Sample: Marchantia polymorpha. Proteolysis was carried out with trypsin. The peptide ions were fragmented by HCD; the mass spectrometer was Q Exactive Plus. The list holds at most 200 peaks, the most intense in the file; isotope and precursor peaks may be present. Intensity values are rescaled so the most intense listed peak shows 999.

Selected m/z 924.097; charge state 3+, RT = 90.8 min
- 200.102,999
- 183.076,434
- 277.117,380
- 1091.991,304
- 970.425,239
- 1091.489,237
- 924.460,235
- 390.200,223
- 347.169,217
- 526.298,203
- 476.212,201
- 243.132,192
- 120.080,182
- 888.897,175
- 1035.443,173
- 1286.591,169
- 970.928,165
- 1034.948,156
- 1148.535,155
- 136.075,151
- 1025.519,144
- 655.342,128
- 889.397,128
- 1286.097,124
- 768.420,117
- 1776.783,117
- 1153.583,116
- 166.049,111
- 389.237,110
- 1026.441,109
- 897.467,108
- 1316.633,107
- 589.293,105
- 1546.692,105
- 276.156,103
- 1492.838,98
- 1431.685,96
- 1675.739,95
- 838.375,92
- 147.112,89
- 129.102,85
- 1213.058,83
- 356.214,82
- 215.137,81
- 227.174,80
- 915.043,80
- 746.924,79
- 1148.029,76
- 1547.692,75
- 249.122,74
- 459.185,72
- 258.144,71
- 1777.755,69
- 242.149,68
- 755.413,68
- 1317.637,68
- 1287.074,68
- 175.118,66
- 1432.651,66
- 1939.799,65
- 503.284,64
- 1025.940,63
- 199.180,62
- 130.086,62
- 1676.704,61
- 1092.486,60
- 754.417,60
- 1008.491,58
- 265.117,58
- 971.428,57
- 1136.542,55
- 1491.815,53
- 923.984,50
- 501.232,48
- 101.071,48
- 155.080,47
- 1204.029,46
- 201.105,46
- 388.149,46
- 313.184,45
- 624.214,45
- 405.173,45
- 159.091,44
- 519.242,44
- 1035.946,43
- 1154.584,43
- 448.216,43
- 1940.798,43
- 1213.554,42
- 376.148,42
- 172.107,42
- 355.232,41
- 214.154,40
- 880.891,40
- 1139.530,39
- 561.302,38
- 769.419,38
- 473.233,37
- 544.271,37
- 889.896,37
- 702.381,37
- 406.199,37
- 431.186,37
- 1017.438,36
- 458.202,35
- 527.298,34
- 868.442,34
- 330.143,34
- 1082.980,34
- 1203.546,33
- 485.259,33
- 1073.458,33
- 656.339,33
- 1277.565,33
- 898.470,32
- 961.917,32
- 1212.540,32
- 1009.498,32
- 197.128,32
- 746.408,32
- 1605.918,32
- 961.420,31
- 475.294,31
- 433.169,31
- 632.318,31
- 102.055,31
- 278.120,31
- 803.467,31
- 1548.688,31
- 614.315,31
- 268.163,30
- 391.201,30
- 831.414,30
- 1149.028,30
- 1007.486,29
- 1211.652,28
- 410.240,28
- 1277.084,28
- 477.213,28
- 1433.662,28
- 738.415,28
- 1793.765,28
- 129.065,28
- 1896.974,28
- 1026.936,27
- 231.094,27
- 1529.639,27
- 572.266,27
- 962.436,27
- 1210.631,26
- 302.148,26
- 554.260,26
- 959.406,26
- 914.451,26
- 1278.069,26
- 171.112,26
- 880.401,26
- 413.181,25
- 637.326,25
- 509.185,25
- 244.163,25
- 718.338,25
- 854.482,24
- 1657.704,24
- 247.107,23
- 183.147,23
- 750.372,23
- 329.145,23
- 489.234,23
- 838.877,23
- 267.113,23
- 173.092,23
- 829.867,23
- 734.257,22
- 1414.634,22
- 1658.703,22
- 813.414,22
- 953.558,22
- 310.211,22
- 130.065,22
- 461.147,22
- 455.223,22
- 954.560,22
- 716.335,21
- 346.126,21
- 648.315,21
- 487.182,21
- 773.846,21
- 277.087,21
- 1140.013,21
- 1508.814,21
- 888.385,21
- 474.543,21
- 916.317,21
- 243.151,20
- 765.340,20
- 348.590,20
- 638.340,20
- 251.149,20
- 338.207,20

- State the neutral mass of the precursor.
  Mass (neutral) 2769.269 Da, computed as (m/z − 1.00728) × 3.

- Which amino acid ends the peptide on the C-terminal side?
  K (lysine).

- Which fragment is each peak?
  - 147.112: y_1 +K
- 276.156: y_2 +E
- 389.237: y_3 +I
- 526.298: y_4 +H
- 655.342: y_5 +E
- 768.420: y_6 +L
- 897.467: y_7 +E
- 1025.519: y_8 +Q
- 1153.583: y_9 +Q
- 1316.633: y_10 +Y
- 1431.685: y_11 +D
- 716.335: y_11++
- 1546.692: y_12 +D
- 773.846: y_12++
- 1675.739: y_13 +E
- 838.375: y_13++
- 1776.783: y_14 +T
- 888.897: y_14++
- 970.425: y_15++ +Y
- 1034.948: y_16++ +E
- 1091.489: y_17++ +L
- 1148.029: y_18++ +I
- 1212.540: y_19++ +E
- 1286.097: y_20++ +F
- 200.102: b_2 +AQ
- 347.169: b_3 +F
- 476.212: b_4 +E
- 589.293: b_5 +I
- 702.381: b_6 +L
- 831.414: b_7 +E
- 129.102: y_1-H2O
- 130.086: y_1-NH3
- 258.144: y_2-H2O
- 130.065: y_2-NH3++
- 637.326: y_5-H2O
- 1008.491: y_8-NH3
- 1136.542: y_9-NH3
- 1414.634: y_11-NH3
- 765.340: y_12-NH3++
- 829.867: y_13-NH3++
- 961.420: y_15-H2O++
- 1025.940: y_16-H2O++
- 1026.441: y_16-NH3++
- 1082.980: y_17-NH3++
- 1139.530: y_18-NH3++
- 1203.546: y_19-H2O++
- 1204.029: y_19-NH3++
- 1277.084: y_20-H2O++
- 1277.565: y_20-NH3++
- 183.076: b_2-NH3
- 330.143: b_3-NH3
- 458.202: b_4-H2O
- 459.185: b_4-NH3
- 572.266: b_5-NH3
- 813.414: b_7-H2O
- 172.107: a_2
- 448.216: a_4
- 561.302: a_5
- 199.180: int. IL-CO
- 215.137: int. EI-CO
- 227.174: int. IL
- 231.094: int. TE
- 243.132: int. EI
- 247.107: int. YT-H2O
- 249.122: int. FE-CO
- 251.149: int. HI
- 265.117: int. YT
- 277.117: int. FE
- 338.207: int. EIL-H2O
- 346.126: int. TED
- 356.214: int. EIL
- 390.200: int. FEI
- 405.173: int. QFE
- 406.199: int. LEY
- 461.147: int. TEDD
- 485.259: int. EILE
- 503.284: int. FEIL
- 509.185: int. YTED
- 101.071: imm(Q)
- 102.055: imm(E)
- 120.080: imm(F)
- 136.075: imm(Y)
- 201.105: b_2 13C
- 278.120: int. FE 13C
- 391.201: int. FEI 13C
- 477.213: b_4 13C
- 527.298: y_4 13C
- 769.419: y_6 13C
- 838.877: y_13++ 13C
- 889.397: y_14++ 13C
- 889.896: y_14++ 13C2
- 898.470: y_7 13C
- 961.917: y_15-H2O++ 13C
- 970.928: y_15++ 13C
- 971.428: y_15++ 13C2
- 1009.498: y_8-NH3 13C
- 1026.936: y_16-NH3++ 13C
- 1035.443: y_16++ 13C
- 1035.946: y_16++ 13C2
- 1091.991: y_17++ 13C
- 1092.486: y_17++ 13C2
- 1148.535: y_18++ 13C
- 1149.028: y_18++ 13C2
- 1154.584: y_9 13C
- 1278.069: y_20-NH3++ 13C
- 1286.591: y_20++ 13C
- 1317.637: y_10 13C
- 1547.692: y_12 13C
- 1548.688: y_12 13C2

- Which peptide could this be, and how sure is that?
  {"AQFEILEYTEDDYQQELEHIEK": 0.99}

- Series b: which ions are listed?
  b2, b3, b4, b5, b6 and b7.

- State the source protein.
  4-hydroxy-3-methylbut-2-en-1-yl diphosphate synthase (ferredoxin), chloroplastic (AXG93_4874s1380, A0A176WGN2), residues 206 to 227.

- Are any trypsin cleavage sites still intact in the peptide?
  The peptide contains none.